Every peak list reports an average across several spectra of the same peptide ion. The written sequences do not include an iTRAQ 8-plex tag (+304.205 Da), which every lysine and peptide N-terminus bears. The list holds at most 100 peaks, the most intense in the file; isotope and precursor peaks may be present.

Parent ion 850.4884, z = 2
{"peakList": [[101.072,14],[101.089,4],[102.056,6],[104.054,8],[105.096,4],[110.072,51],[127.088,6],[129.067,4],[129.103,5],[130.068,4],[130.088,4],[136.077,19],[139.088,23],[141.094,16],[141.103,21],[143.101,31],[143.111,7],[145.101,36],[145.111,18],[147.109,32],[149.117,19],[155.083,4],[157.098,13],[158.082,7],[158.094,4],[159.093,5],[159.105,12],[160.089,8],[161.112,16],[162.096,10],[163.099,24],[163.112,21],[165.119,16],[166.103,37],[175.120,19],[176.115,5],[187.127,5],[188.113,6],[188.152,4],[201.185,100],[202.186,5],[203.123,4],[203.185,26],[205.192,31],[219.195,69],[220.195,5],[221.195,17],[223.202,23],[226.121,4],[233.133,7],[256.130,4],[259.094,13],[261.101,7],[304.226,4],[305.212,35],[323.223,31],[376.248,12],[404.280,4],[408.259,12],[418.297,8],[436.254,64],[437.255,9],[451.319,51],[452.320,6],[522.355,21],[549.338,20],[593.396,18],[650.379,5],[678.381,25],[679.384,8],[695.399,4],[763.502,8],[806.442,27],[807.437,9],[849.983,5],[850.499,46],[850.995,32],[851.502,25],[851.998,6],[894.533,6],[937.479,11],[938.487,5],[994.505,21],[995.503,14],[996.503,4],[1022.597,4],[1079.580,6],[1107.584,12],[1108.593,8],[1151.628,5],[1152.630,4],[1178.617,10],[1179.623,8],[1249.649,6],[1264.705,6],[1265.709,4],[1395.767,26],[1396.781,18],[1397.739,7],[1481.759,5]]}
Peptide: MLEQMGIAAK, firm, 99%
Mods: only the fixed ones; Formula: C60[13C]14H130N18[15N]2O20S2; Monoisotopic mass: 1698.9622 Da; Intensity explained: 38%; Cleavages seen: 9 of 9; Protein: Gamma-glutamyl phosphate reductase (proA, P07004); Organism: Escherichia coli
What each peak is: 101.072 = immonium Q; 102.056 = immonium E; 104.054 = immonium M; 305.212 = cleaved tag; 408.259 = a1; 436.254 = b1; 437.255 = b1 iso1; 451.319 = y1; 452.320 = y1 iso1; 522.355 = y2; 549.338 = b2; 593.396 = y3; 650.379 = a3; 678.381 = b3; 679.384 = b3 iso1; 763.502 = y5; 806.442 = b4; 807.437 = b4 iso1; 850.499 = p²⁺; 850.995 = p²⁺ iso1; 851.502 = p²⁺ iso2; 851.998 = p²⁺ iso3; 894.533 = y6; 937.479 = b5; 938.487 = b5 iso1; 994.505 = b6; 995.503 = b6 iso1; 996.503 = b6 iso2; 1022.597 = y7; 1079.580 = a7; 1107.584 = b7; 1108.593 = b7 iso1; 1151.628 = y8; 1152.630 = y8 iso1; 1178.617 = b8; 1179.623 = b8 iso1; 1249.649 = b9; 1264.705 = y9; 1265.709 = y9 iso1

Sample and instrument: The sample was obtained from Escherichia coli. Fragmentation method: HCD.